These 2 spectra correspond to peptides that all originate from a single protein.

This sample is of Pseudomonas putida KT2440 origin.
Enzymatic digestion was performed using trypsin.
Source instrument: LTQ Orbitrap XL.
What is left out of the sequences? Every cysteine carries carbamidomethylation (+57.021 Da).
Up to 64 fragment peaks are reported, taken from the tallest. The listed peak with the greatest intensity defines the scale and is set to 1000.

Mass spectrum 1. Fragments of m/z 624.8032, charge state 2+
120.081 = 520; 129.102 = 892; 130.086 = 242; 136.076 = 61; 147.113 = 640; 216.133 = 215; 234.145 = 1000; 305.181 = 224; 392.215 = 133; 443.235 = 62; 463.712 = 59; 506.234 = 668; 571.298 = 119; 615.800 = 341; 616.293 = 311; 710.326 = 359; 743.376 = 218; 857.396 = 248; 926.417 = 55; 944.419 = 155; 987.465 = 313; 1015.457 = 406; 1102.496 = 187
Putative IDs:
  RAYDFGFSASK	99%
Ion assignments:
234.145 y2+
129.102 y1-H2O+
506.234 b4+
147.113 y1+
120.081 imm F
1015.457 b9+
710.326 b6+
615.800 prec-H2O++
987.465 a9+
616.293 prec-NH3++
857.396 b7+
130.086 y1-NH3+
305.181 y3+
743.376 y7+
216.133 y2-H2O+
1102.496 b10+
944.419 b8+
392.215 y4+
136.076 imm Y
463.712 b8-H2O++
926.417 b8-H2O+

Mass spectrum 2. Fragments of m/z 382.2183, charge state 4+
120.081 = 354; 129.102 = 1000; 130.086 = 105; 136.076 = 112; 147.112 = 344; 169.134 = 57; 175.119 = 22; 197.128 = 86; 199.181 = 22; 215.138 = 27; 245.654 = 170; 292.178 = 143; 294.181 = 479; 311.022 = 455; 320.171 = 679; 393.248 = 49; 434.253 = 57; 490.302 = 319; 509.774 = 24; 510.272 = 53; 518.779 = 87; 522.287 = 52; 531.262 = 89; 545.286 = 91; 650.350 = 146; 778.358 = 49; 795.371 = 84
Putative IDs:
  RYPNTYKIPVFK	99%
Ion assignments:
129.102 y1-H2O+
320.171 b2+
294.181 y2+
120.081 imm F
147.112 y1+
490.302 y4+
245.654 y4++
292.178 a2+
136.076 imm Y
130.086 y1-NH3+
531.262 b4+
518.779 b8++
197.128 y3++
795.371 b6+
510.272 b8-NH3++
393.248 y3+
778.358 b6-NH3+
509.774 b8-H2O++

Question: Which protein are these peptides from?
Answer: DUF1329 domain-containing protein (PP_0766, Q88PT2).

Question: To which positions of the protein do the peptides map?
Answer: RYPNTYKIPVFK (107-118), RAYDFGFSASK (430-440).

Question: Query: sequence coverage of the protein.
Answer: The coverage comes to 23 of 454 residues, or 5%.